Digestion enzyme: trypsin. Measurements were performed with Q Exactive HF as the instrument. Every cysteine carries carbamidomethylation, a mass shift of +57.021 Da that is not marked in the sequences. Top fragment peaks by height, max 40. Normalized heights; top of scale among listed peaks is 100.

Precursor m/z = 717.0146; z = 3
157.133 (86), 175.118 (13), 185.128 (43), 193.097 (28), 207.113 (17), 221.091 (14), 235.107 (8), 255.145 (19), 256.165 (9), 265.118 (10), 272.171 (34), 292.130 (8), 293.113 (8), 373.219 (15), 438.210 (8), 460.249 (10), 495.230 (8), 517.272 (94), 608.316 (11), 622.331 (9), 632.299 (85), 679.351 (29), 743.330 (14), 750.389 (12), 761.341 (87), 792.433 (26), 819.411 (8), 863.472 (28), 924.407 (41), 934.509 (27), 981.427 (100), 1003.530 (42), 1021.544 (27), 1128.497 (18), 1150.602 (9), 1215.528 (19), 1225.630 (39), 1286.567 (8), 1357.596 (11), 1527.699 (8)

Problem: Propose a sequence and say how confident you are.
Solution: AIATAGHGIAASFGYEDGSTPR
Estimated probability: 99%

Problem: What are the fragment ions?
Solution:
| m/z | ion |
|---|---|
| 157.133 | a2 |
| 175.118 | y1 |
| 185.128 | b2 |
| 193.097 | int(GY-28) |
| 207.113 | int(SF-28) |
| 221.091 | int(GY) |
| 235.107 | int(SF) |
| 255.145 | y2-17 |
| 256.165 | b3 |
| 265.118 | int(YE-28) |
| 272.171 | y2 |
| 292.130 | int(SFG) |
| 293.113 | int(YE) |
| 373.219 | y3 |
| 460.249 | y4 |
| 517.272 | y5 |
| 622.331 | b7 |
| 632.299 | y6 |
| 679.351 | b8 |
| 743.330 | y7-18 |
| 761.341 | y7 |
| 792.433 | b9 |
| 863.472 | b10 |
| 924.407 | y8 |
| 934.509 | b11 |
| 981.427 | y9 |
| 1003.530 | b12-18 |
| 1021.544 | b12 |
| 1128.497 | y10 |
| 1150.602 | b13-18 |
| 1215.528 | y11 |
| 1225.630 | b14 |
| 1286.567 | y12 |
| 1357.596 | y13 |
| 1527.699 | y15 |

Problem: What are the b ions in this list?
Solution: b2, b3, b7, b8, b9, b10, b11, b12 and b14.